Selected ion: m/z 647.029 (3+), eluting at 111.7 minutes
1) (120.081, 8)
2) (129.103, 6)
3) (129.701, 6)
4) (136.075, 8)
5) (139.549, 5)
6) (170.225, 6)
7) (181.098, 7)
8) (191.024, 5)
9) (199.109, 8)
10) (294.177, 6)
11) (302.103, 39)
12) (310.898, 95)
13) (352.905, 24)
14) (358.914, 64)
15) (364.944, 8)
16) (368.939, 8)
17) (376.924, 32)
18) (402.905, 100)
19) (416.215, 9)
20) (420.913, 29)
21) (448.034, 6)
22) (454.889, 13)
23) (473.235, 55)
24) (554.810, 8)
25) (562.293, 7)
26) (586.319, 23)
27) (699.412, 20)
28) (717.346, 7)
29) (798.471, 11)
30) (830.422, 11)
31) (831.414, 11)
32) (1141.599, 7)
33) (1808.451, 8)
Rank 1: HFMLSTLPTLVILGPDGK
ID confidence: high
Molecular formula: C90H147N21O24S
Monoisotopic mass: 1938.0649 Da
Explained intensity: 24%
Bond coverage: 7 of 17
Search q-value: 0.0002
Precursor neutral mass: 1938.065 Da
Assignments:
1) (120.081, 8) imm F
2) (129.103, 6) y1-H2O
3) (129.701, 6) ?
4) (136.075, 8) ?
5) (139.549, 5) ?
6) (170.225, 6) ?
7) (181.098, 7) ?
8) (191.024, 5) ?
9) (199.109, 8) ?
10) (294.177, 6) ?
11) (302.103, 39) ?
12) (310.898, 95) ?
13) (352.905, 24) ?
14) (358.914, 64) ?
15) (364.944, 8) ?
16) (368.939, 8) ?
17) (376.924, 32) ?
18) (402.905, 100) ?
19) (416.215, 9) y4
20) (420.913, 29) ?
21) (448.034, 6) ?
22) (454.889, 13) ?
23) (473.235, 55) y5
24) (554.810, 8) ?
25) (562.293, 7) ?
26) (586.319, 23) y6
27) (699.412, 20) y7
28) (717.346, 7) b6
29) (798.471, 11) y8
30) (830.422, 11) b7
31) (831.414, 11) ?
32) (1141.599, 7) b10
33) (1808.451, 8) ?

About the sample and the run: Sample: Arabidopsis thaliana. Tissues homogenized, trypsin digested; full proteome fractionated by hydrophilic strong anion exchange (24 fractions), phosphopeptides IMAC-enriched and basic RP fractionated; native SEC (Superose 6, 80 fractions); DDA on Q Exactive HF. Conditions of this sample: strain: Columbia-0; genotype: wild type. Protease for the digest: trypsin. The mass spectrometer used was Q Exactive HF, with HCD as the fragmentation method.